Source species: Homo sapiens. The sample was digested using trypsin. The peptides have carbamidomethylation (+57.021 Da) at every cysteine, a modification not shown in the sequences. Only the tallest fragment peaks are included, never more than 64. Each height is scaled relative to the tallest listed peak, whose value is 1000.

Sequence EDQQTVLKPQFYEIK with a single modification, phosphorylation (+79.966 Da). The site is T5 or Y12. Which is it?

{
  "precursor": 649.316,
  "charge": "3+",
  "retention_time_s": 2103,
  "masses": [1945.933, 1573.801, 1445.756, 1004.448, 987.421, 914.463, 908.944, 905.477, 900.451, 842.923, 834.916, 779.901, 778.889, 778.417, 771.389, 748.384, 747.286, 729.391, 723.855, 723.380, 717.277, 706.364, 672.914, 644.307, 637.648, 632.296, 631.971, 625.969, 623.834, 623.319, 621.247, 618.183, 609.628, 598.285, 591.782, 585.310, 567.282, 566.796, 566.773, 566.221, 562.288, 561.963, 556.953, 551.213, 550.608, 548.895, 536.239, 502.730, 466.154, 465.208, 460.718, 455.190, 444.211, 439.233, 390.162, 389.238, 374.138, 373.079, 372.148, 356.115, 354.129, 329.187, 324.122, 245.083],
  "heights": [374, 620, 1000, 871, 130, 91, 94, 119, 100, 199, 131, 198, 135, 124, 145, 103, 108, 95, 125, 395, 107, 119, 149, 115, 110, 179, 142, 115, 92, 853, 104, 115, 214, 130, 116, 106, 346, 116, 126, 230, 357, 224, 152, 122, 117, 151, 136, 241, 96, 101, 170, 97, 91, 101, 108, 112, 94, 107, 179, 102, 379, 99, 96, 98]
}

Checked against y8++ at 566.773 and y9++ at 623.319: Y12 fits, no fit for T5. Site: Y12. Peptide: EDQQTVLKPQFY[Phospho]EIK.

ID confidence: 0.99
Fragment annotation:
356.115 b3-NH3
372.148 internal DQQ
373.079 internal Y[Phospho]E
389.238 y3
502.730 y7++
566.773 y8++
623.319 y9++
723.380 y11++
778.889 y12-NH3++
842.923 y13-NH3++
900.451 y14-NH3++
908.944 y14++
987.421 y7-NH3
1004.448 y7
1445.756 y11
1573.801 y12
1945.933 precursor